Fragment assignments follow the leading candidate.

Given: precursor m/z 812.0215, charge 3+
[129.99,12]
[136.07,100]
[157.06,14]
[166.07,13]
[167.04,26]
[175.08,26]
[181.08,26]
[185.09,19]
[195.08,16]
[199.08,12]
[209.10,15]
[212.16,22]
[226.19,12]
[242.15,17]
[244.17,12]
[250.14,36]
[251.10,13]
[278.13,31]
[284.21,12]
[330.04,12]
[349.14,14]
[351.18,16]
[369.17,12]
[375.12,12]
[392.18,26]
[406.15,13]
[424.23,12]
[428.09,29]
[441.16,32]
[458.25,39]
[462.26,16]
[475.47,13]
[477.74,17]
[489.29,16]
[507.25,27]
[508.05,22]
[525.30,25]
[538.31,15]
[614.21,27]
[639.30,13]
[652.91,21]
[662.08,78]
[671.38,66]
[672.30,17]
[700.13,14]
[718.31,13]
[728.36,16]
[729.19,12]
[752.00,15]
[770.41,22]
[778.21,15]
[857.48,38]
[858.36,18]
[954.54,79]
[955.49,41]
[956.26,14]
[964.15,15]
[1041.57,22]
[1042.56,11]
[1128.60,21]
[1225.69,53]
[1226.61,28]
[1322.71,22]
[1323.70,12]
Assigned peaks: {"y1 +R": 175.08, "y2^2 +W": 181.08, "y3 +P": 458.25, "y5 +GV": 614.21, "y6 +G": 671.38, "y7 +V": 770.41, "y8 +S": 857.48, "y9 +P": 954.54, "y9^2": 477.74, "y10 +S": 1041.57, "y11 +S": 1128.60, "y12 +P": 1225.69, "y13 +P": 1322.71, "y13^2": 662.08, "y13-18^2": 652.91, "y15-98^2": 752.00, "b2-98": 199.08, "b5-98": 424.23, "b6-98": 525.30, "y6 isotope": 672.30, "y8 isotope": 858.36, "y9 isotope": 955.49, "y10 isotope": 1042.56, "y12 isotope": 1226.61, "y13 isotope": 1323.70}
Ranked matches:
1. ES[+79.9663]PAGTPNPT[+79.9663]PPSSPSVGGVPWR (prob. 70%)
2. ES[+79.9663]PAGT[+79.9663]PNPTPPSSPSVGGVPWR (prob. 15%)
3. ESPAGT[+79.9663]PNPT[+79.9663]PPSSPSVGGVPWR (prob. 15%)
Too few site-determining ions to place the modification firmly.
Taxon: Mus musculus
Observed mass: 2433.043 Da

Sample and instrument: Source species: Mus musculus. The measurements were made on Orbitrap Fusion Lumos. Fragment m/z values are accurate only to about 0.5.